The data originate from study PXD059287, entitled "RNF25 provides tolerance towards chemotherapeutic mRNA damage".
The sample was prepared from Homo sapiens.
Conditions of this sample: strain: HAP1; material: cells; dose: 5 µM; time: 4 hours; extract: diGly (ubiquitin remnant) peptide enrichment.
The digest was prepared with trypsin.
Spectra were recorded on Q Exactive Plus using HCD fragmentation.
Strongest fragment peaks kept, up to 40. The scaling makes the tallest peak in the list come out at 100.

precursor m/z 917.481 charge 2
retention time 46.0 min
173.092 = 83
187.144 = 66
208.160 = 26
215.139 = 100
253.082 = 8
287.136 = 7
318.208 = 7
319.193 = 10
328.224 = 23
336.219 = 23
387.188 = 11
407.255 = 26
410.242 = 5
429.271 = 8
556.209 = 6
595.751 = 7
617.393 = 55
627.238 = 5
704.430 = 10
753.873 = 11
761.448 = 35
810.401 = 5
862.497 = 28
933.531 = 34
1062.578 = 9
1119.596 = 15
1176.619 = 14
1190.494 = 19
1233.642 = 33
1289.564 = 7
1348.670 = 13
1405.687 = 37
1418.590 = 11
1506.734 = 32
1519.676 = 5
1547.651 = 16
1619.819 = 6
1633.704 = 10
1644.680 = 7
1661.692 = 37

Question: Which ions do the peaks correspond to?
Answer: y2 +GK[+4.0251] (208.160); y3 +Q (336.219); y4 +A (407.255); y6 +PL (617.393); y7 +S (704.430); y8 +G (761.448); y9 +T (862.497); y10 +A (933.531); y11 +E (1062.578); y12 +G (1119.596); y13 +G (1176.619); y14 +G (1233.642); y15 +D (1348.670); y16 +G (1405.687); y17 +T (1506.734); y17++ (753.873); y18 +L (1619.819); b2 +TL (215.139); b3 +L (328.224); b4 +T (429.271); y3-H2O (318.208); y3-NH3 (319.193); a2 (187.144); AT internal (173.092); LTGD internal (387.188); PLAQ internal (410.242)

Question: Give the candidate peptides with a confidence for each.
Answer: TLLTGDGGGEATGSPLAQGK[+4.0251]
Est. probability: 99%

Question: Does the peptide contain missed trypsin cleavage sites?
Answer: No, none.

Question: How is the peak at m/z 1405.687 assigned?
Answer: That's y16 at m/z 1405.687, in other words the last 16 residues (GDGGGEATGSPLAQGK), charge 1+.

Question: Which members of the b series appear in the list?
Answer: b2, b3 and b4.